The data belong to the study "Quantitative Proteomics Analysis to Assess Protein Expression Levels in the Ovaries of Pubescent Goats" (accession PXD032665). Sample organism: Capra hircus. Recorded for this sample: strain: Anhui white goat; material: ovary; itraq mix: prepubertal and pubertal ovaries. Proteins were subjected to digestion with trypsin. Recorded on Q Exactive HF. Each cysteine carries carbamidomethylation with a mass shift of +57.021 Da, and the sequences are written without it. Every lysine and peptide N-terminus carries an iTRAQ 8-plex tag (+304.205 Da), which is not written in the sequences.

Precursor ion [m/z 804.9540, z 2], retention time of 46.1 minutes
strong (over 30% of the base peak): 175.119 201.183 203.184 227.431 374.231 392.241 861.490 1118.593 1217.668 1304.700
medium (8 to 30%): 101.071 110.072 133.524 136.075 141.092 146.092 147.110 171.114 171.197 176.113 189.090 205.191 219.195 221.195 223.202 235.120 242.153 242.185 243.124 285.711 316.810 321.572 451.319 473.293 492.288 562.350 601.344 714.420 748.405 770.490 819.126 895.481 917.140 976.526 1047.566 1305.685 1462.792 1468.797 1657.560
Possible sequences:
  SVAADFIQQGIR (high)
Formula: C64[13C]7H117N20[15N]O21
Precursor mass error: -0.2 ppm
Stretches of unproven order: Q8-I11
Peak identities: y1 at 175.12; y5 at 601.34; y6 at 714.42; y7 at 861.49; y8 at 976.53; y9 at 1047.57; y10 at 1118.59; y11 at 1217.67; b1 at 392.24; b3 at 562.35; b5 at 748.41; b6 at 895.48; b10-NH3 at 1304.70; int(VA) at 171.11; imm. Q at 101.07